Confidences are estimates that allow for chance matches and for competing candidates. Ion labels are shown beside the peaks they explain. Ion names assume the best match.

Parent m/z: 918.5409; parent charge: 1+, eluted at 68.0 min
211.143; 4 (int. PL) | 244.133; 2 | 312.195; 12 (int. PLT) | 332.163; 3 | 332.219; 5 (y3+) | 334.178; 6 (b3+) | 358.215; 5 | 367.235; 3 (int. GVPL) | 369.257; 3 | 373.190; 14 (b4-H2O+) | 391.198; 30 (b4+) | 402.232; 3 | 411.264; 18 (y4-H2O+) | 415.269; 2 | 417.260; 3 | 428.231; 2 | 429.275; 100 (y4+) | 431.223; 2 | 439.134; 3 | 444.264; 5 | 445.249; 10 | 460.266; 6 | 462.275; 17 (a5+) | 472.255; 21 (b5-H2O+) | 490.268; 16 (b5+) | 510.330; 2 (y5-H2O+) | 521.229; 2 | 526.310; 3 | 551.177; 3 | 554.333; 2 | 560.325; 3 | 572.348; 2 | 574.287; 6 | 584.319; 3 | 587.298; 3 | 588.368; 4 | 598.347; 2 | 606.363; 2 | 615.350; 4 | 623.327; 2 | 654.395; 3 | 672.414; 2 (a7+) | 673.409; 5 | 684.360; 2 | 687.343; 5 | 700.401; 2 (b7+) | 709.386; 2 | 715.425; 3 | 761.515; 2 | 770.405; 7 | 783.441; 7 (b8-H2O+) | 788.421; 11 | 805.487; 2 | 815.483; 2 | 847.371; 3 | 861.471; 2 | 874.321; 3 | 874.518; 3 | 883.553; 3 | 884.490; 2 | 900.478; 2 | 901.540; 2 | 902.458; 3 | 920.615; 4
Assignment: SVFGVPLTV, 0.95
Modified residues: none | Monoisotopic mass: 917.5222 Da | Precursor error: +12.4 ppm | Matched intensity: 62% | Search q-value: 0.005 | Taxon: Homo sapiens | Order taken from the database: S1-F3, T8-V9

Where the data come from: The material is from Homo sapiens. The sample: material: pancreatic islets; clinical group: non-diabetic donor; treatment: none (untreated); extract: HLA class I-bound peptides (W6/32 immunoprecipitation). These are peptides measured without any protease digest. Tandem mass spectra were obtained on timsTOF SCP.